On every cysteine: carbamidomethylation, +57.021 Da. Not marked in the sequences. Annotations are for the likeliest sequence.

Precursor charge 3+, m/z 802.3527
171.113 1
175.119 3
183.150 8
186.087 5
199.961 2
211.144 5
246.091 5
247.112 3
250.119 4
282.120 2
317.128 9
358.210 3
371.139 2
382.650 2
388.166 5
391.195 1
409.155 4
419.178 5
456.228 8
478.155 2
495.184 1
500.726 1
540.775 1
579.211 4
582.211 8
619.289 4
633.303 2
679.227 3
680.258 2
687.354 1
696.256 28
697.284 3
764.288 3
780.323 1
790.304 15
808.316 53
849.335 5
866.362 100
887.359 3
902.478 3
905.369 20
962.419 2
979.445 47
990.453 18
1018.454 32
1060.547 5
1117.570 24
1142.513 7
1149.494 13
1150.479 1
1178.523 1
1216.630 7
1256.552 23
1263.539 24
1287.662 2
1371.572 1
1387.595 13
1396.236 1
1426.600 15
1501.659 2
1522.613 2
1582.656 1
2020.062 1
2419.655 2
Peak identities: 171.113 int. LG | 175.119 y(1) | 183.150 int. PL-CO | 211.144 int. PL | 246.091 int. MN | 282.120 b(3) | 391.195 int. NYL | 409.155 int. MNY | 419.178 b(4) | 456.228 int. PLMN | 478.155 y(3)-NH3 | 495.184 y(3) | 500.726 b(9)-H2O++ | 579.211 b(5) | 582.211 y(4) | 619.289 int. PLMNY | 679.227 y(5)-NH3 | 680.258 b(6) | 696.256 y(5) | 780.323 a(7) | 790.304 b(7)-H2O | 808.316 b(7) | 849.335 y(7)-NH3 | 866.362 y(7) | 887.359 b(8)-H2O | 905.369 b(8) | 962.419 y(8)-NH3 | 979.445 y(8) | 990.453 a(9) | 1018.454 b(9) | 1142.513 y(9) | 1149.494 b(10) | 1256.552 y(10) | 1263.539 b(11) | 1387.595 y(11) | 1426.600 b(12)
Interpretation: SGHHCTQPLMNYLGINSCCR (confidence 99%)
Formula: C97H153N33O31S4; Monoisotopic mass: 2404.0293 Da; Intensity explained: 83%; Observed mass: 2404.036 Da; Residues whose order the peaks leave open: S1-H3, G14-I15
Likely co-fragmented peptide: ANMAVGGTGIVSGMNPK, charge 2, m/z 802.40; its peaks: 186.087 b(2) | 317.128 b(3) | 358.210 y(3) | 388.166 b(4) | 633.303 y(6) | 902.478 y(9) | 1060.547 y(11) | 1117.570 y(12) | 1216.630 y(13)

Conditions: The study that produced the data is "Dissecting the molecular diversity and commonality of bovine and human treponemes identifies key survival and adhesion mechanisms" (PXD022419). Sample conditions: organism: Treponema phagedenis; material: cell pellet. The proteins underwent trypsin digestion. These spectra were measured on Q Exactive.